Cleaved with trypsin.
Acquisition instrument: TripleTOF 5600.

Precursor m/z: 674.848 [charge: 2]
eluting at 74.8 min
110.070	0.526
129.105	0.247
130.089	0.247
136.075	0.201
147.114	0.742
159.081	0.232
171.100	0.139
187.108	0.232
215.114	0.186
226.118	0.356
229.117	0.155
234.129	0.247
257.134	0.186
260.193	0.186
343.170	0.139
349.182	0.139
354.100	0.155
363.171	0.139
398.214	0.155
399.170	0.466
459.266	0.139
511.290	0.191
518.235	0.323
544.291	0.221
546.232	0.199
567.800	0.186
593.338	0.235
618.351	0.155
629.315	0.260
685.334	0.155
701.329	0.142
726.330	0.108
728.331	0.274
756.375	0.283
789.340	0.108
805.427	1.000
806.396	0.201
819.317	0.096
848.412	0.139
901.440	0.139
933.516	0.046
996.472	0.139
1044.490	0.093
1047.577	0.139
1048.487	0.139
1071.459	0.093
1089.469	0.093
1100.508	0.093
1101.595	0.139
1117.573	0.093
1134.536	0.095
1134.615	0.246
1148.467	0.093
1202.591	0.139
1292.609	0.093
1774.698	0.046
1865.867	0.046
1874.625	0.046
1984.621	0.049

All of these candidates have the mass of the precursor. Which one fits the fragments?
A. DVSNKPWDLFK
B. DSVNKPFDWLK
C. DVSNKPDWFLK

Answer: C
Matched b and y ions: 7 for A, 6 for B and 9 for C.

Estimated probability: 0.99
Labelled peaks: 147.114 = y_1, 260.193 = y_2, 593.338 = y_4, 805.427 = y_6, 933.516 = y_7, 1047.577 = y_8, 1134.615 = y_9, 567.800 = y_9(2+), 1202.591 = b_10, 1117.573 = y_9-NH3, 187.108 = a_2, 399.170 = int PDW, 546.232 = int PDWF